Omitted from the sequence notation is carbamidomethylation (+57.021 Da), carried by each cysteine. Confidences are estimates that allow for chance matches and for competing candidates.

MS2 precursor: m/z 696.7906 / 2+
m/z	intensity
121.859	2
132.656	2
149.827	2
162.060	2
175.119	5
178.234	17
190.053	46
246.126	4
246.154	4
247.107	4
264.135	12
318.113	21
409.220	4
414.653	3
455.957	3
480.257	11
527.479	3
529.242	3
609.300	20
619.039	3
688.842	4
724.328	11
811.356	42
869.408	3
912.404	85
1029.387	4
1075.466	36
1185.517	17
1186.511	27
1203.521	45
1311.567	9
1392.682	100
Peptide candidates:
1. (+42.01)-M(+15.99)QYTSDEAYAR: 0.99
Modified residues: acetylation on the N-terminus and oxidation on M1 | Chemical formula: C58H85N15O23S | Monoisotopic mass: 1391.5663 Da | Mass error: +0.2 ppm | Intensity explained: 68% | Bond coverage: 10 of 10 | Precursor neutral mass: 1391.567 Da
Peak identities:
mz,ion
175.119,y1
246.154,y2
409.220,y3
480.257,y4
609.300,y5
724.328,y6
811.356,y7
912.404,y8
1075.466,y9
1203.521,y10
190.053,b1
318.113,b2
1185.517,y10-H2O
1186.511,y10-NH3
162.060,a1

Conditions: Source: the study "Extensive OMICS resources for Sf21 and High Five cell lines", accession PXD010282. Species in the dataset: Spodoptera frugiperda and Trichoplusia ni. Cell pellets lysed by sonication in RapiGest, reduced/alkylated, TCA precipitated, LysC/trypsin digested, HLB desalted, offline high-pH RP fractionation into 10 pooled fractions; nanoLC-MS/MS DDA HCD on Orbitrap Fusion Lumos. Experimental condition: strain: High Five; material: cells; extract: tryptic peptides, high pH reversed-phase prefractionated; method: MaxQuant Andromeda peak list, HCD FTMS. The proteins underwent trypsin digestion. Charge deconvolution was applied to those fragments whose charge was readable.